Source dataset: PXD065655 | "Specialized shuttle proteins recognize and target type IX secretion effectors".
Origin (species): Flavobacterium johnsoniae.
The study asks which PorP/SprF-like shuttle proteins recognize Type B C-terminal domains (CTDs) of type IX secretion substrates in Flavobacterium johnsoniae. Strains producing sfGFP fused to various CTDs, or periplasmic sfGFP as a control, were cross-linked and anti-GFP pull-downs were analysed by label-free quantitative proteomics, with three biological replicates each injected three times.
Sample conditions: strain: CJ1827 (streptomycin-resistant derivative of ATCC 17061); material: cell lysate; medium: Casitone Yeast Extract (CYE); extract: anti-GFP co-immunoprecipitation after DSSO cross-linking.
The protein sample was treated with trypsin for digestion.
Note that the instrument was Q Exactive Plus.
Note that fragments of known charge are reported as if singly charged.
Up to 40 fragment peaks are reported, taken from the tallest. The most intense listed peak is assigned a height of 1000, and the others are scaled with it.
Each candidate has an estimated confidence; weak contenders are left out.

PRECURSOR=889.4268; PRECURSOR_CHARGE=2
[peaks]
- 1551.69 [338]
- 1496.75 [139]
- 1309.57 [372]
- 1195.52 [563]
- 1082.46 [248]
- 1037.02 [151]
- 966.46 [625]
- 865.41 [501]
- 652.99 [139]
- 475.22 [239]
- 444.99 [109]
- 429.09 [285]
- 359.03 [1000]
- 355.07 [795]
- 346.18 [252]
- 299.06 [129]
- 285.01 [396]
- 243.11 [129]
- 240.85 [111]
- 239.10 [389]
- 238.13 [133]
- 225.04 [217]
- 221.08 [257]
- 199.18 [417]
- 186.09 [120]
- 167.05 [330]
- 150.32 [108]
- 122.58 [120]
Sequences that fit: {"LIGGQNNDTYNIENGR": "fairly high"}
PTMs: none
Formula: C73H116N24O28
Monoisotopic mass: 1776.8391 Da
Share of listed intensity explained: 36%
Backbone bonds with an ion: 6 of 15
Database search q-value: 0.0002
Matched peaks: 966.46 y(8), 1195.52 y(10), 865.41 y(7), 199.18 a(2), 1309.57 y(11), 346.18 y(3), 475.22 y(4), 243.11 int(GGQ)